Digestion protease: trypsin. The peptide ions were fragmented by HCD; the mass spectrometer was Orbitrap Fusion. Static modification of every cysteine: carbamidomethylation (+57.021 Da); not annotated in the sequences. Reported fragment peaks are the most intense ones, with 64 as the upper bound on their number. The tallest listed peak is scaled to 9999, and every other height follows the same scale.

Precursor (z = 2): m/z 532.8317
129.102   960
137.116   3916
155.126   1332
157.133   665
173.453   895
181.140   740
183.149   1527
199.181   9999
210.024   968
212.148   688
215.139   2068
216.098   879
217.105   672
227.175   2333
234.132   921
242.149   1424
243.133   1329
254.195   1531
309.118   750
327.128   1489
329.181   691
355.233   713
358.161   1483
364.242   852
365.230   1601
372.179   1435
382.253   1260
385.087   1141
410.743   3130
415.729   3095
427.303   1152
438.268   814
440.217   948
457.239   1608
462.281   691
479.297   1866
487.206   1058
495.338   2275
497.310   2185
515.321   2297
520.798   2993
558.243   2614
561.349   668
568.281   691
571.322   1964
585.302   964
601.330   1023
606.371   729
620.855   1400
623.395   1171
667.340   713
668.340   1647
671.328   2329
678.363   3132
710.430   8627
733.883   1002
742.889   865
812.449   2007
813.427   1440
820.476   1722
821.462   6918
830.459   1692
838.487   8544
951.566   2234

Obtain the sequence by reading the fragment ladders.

The precursor m/z of 532.8317 at charge 2+ translates to a neutral mass of 1063.649 Da.

In the y series, reading runs from the C-terminus and begins at water plus a proton (19.018):
y1 155.126: +136.108 = K(+8.01)
y2 254.195: +99.069 = V
y3 382.253: +128.058 = Q
y4 495.338: +113.085 = L/I
y5 623.395: +128.057 = Q
y6 710.430: +87.035 = S
y7 838.487: +128.057 = Q
y8 951.566: +113.079 = L/I
Gap from the last y ion to MH+: 113.09 = L/I

From the N-terminus, the b series, with one proton (1.007) as its origin:
b2 227.175: +226.168 = a mass that would fit L/I + L/I
b3 355.233: +128.058 = Q

The match is the peptide LLQSQLQVK(+8). Its calculated mass is 1063.648 Da. The steps do not tell L from I, so the letters chosen there are not shown by the ladders.

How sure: secure, 99%
Fragment ions: 155.126 y1; 254.195 y2; 382.253 y3; 495.338 y4; 623.395 y5; 710.430 y6; 838.487 y7; 951.566 y8; 227.175 b2; 355.233 b3; 137.116 y1-18; 364.242 y3-18; 365.230 y3-17; 606.371 y5-17; 820.476 y7-18; 821.462 y7-17; 410.743 y7-18^2; 199.181 a2; 216.098 int QS; 242.149 int LQ; 329.181 int LQS; 457.239 int LQSQ